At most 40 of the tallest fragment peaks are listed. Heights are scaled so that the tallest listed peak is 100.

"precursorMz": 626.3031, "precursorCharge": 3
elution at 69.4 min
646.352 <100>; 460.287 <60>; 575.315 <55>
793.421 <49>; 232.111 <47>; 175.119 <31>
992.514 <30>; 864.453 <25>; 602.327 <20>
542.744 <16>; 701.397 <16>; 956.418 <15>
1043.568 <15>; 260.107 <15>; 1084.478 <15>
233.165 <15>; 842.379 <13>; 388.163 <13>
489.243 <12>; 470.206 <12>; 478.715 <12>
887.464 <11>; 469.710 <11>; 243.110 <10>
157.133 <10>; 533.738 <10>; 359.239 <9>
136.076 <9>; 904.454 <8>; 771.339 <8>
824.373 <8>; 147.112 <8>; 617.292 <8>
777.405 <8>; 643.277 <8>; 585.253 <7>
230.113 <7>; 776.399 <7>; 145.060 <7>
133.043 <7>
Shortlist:
1. AGTFEHQANQFADTAIR - 99%
Formula: C81H121N25O27
Matched intensity: 62%
Observed mass: 1875.887 Da
Order not shown by the fragments: A1-T3, F4-H6, A15-I16
Matched peaks: y1 175.119; b3 230.113; internal NQ 243.110; y3 359.239; y4 460.287; b9-H2O^2 469.710; b9-NH3^2 470.206; b9^2 478.715; b10-H2O^2 533.738; b10^2 542.744; y5 575.315; b6 643.277; y6 646.352; b7 771.339; y7-NH3 776.399; y7 793.421; b8-H2O 824.373; b8 842.379; y8-NH3 904.454; b9 956.418; b10 1084.478

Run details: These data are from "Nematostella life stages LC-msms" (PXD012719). The biological material was derived from Nematostella vectensis. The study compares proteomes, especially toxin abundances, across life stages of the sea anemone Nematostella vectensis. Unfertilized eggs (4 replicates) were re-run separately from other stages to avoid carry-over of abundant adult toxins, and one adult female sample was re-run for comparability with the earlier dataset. Proteins were cut into peptides with trypsin. Acquired on Q Exactive with HCD.